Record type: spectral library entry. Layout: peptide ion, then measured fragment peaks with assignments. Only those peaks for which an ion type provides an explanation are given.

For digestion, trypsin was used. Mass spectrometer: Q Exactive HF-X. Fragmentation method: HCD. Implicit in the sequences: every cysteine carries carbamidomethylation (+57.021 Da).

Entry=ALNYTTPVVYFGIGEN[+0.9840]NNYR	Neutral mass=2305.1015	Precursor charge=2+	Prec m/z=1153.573
M/Z,Abundance %,annotation
136.078,6,imm. Y
157.136,10,a2
169.137,7,internal-PV-28
175.122,10,y1
185.131,17,b2
197.131,9,internal-PV
228.138,8,internal-LN
250.122,15,internal-NY-28
278.117,16,internal-NY
296.202,9,internal-PVV
299.176,51,b3
397.253,5,internal-TPVV
452.232,10,y3
545.279,13,b5-18
563.290,11,b5
566.276,50,y4
646.328,33,b6-18
664.344,11,b6
681.303,21,y5
821.916,7,y14(2+)
867.371,36,y7
1037.478,33,y9
1184.550,36,y10
1347.617,52,y11
1446.689,23,y12
1642.809,100,y14
1743.854,16,y15
//
Confidence: 0.95

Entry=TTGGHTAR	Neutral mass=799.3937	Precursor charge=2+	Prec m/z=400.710
M/Z,Abundance %,annotation
110.073,6,imm. H
112.088,1,imm. R-17
131.083,2,internal-TG-28
141.068,2,internal-TG-18
159.079,7,internal-TG
173.094,1,internal-TA
175.109,40,a2
185.095,8,b2-18
195.091,2,internal-GH
203.106,21,b2
233.634,3,y4-18(2+)
242.117,4,b3-18
242.639,12,y4(2+)
246.160,5,y2
252.113,3,internal-GGH
262.144,3,y5-18(2+)
271.150,8,y5(2+)
290.656,6,y6-18(2+)
299.661,36,y6(2+)
341.180,10,y7-18(2+)
347.209,17,y3
350.185,42,y7(2+)
353.161,3,internal-TGGH
391.705,11,prec-18(2+)
426.215,2,a5
454.210,2,b5
484.269,10,y4
541.292,15,y5
580.305,3,y6-18
581.290,4,y6-17
598.315,100,y6
681.351,2,y7-18
699.363,15,y7
//
Confidence: 0.99